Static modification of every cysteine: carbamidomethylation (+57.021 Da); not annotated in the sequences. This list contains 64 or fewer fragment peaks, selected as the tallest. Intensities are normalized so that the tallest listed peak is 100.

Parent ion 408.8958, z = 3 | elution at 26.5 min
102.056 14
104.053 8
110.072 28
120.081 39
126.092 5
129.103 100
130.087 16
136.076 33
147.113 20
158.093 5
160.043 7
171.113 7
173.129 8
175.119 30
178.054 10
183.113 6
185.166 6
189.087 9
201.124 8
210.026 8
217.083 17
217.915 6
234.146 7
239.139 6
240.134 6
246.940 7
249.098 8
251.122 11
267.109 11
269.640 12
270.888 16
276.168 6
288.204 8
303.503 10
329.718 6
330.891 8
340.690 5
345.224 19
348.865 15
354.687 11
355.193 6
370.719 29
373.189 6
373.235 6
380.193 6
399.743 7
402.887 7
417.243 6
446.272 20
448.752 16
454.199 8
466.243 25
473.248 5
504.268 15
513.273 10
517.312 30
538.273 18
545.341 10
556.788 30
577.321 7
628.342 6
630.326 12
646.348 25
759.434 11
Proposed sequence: AKEHLEATGLR
Confidence in the match: very strong
Formula: C52H89N17O17; Share of listed intensity explained: 34%; Bonds covered: 10 of 10; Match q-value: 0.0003; Protein: Trans-2-enoyl-CoA reductase [NADH] (fabV, A0ABT6TKM9); Protein positions: 242-252; Observed mass: 1223.666 Da; Order not shown by the fragments: none
Assignments: y1 at 175.119, y2 at 288.204, y3 at 345.224, y4 at 446.272, y5 at 517.312, y6 at 646.348, y7 at 759.434, y8++ at 448.752, y9++ at 513.273, y10++ at 577.321, b4 at 466.243, b6++ at 354.687, y1-NH3 at 158.093, y6-H2O at 628.342, y9-H2O++ at 504.268, b2-NH3 at 183.113, p-H2O+++ at 402.887, internal EHL at 380.193, imm. E at 102.056, imm. H at 110.072

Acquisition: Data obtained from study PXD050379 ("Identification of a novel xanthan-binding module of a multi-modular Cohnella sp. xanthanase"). Species: Cohnella sp. Culture supernatants in LDS buffer, short NuPAGE run, in-gel trypsin digestion; nanoLC C18 110 min gradient on Q Exactive HF-X, positive DDA HCD; MaxQuant LFQ. The sample: strain: 56 VKM B-36720; genome: JAZDQE000000000; material: culture supernatant (secretome); extract: in-gel tryptic digest. For digestion, trypsin was used. Precursor fragmentation: HCD.